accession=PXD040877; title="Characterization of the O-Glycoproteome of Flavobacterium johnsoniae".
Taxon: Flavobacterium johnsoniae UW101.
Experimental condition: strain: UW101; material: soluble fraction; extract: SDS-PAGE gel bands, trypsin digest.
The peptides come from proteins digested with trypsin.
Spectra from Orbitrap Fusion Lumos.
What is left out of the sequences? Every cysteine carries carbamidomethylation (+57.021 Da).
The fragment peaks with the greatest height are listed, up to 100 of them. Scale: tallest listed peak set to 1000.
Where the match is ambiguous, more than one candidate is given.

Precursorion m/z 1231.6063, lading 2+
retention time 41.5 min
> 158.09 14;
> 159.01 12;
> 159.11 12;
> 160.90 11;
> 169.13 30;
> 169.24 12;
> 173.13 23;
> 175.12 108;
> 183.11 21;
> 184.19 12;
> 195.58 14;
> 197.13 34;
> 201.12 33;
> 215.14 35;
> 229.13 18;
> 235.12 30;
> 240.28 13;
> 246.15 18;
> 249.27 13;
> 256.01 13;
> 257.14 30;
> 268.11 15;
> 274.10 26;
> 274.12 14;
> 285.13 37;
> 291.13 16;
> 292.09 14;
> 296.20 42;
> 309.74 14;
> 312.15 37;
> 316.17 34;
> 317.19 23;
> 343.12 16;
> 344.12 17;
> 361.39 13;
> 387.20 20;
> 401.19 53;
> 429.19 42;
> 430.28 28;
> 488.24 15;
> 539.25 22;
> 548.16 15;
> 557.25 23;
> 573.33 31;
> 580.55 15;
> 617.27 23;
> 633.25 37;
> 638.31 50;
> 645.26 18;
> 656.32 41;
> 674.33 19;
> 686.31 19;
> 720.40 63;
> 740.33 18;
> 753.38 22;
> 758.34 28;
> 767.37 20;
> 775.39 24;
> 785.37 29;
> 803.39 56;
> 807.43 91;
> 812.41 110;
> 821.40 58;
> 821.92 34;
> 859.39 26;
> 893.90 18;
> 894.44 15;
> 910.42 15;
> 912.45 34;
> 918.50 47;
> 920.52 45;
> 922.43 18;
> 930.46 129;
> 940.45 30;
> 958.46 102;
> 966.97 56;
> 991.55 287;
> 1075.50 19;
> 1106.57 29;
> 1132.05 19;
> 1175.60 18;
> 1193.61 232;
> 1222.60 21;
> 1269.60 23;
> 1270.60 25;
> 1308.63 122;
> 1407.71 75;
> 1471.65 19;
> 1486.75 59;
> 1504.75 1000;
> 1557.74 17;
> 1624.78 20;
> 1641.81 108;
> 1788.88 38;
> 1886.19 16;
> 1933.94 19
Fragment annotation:
y14 1504.75
y9 991.55
y11 1193.61
a9 930.46
y12 1308.63
y15-H2O 2+ 812.41
y1 175.12
y15 1641.81
b9 958.46
y7 807.43
y13 1407.71
y6 720.40
y14-H2O 1486.75
b8 821.40
y18 2+ 966.97
b8-H2O 803.39
y8 920.52
internal-GSFH 429.19
b3-H2O 296.20
b7-H2O 656.32
y16 1788.88
internal-FH 285.13
internal-PVD 312.15
internal-TL 215.14
internal-PV 197.13
b2 201.12
y5 573.33
internal-HP 235.12
internal-PV-CO 169.13
internal-FH-CO 257.14
b9-H2O 940.45
y10 1106.57
y4 430.28
internal-TDG 274.10
b12 13C 1270.60
b12 1269.60
a2 173.13
y3 317.19
b2-H2O 183.11
p-H2O 2+ 1222.60
y15-NH3 1624.78
b14 1471.65
b7 674.33
y11-H2O 1175.60
y2 246.15
y2-NH3 229.13
internal-FE[Methyl] 291.13
y1-NH3 158.09
First choice: VTLTDGSFHPVDSDALSFE[Methyl]LAAR
Match probability: 0.90
Runners-up: none in contention
Monoisotopic mass: 2461.2125 Da
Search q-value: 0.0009
Measured neutral mass: 2461.198 Da
Order not fixed by the main ion series: V1-T2, L3-D5, G6-S7